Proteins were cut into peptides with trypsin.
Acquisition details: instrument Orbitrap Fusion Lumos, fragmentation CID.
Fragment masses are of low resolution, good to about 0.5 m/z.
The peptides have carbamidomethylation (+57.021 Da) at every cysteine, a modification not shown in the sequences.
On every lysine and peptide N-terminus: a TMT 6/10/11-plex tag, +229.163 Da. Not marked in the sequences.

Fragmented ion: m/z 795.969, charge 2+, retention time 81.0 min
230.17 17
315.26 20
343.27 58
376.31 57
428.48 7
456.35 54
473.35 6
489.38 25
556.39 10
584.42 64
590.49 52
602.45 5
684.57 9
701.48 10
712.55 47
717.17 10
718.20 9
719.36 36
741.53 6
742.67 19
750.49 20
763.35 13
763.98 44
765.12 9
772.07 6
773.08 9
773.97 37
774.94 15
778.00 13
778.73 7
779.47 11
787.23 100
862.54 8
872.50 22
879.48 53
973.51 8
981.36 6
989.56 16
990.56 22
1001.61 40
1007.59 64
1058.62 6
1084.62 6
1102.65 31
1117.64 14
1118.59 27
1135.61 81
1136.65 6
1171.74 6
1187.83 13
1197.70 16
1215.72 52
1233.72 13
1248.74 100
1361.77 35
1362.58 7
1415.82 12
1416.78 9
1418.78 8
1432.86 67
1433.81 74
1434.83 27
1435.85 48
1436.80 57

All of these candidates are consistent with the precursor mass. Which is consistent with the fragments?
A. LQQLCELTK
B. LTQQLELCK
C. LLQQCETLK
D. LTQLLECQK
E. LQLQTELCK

Chosen: C (LLQQCETLK). Matches (b and y ions) = 10 for A, 5 for B, 16 for C, 4 for D and 9 for E.

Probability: 99%
Interpreted peaks:
315.26 → a1
343.27 → b1
376.31 → y1
428.48 → a2
456.35 → b2
489.38 → y2
556.39 → a3
584.42 → b3
590.49 → y3
701.48 → y4-H2O
712.55 → b4
719.36 → y4
787.23 → precursor-H2O(2+)
862.54 → y5-NH3
872.50 → b5
879.48 → y5
973.51 → a6
989.56 → y6-H2O
990.56 → y6-NH3
1001.61 → b6
1007.59 → y6
1084.62 → b7-H2O
1102.65 → b7
1117.64 → y7-H2O
1118.59 → y7-NH3
1135.61 → y7
1136.65 → y7 isotope
1197.70 → b8-H2O
1215.72 → b8
1248.74 → y8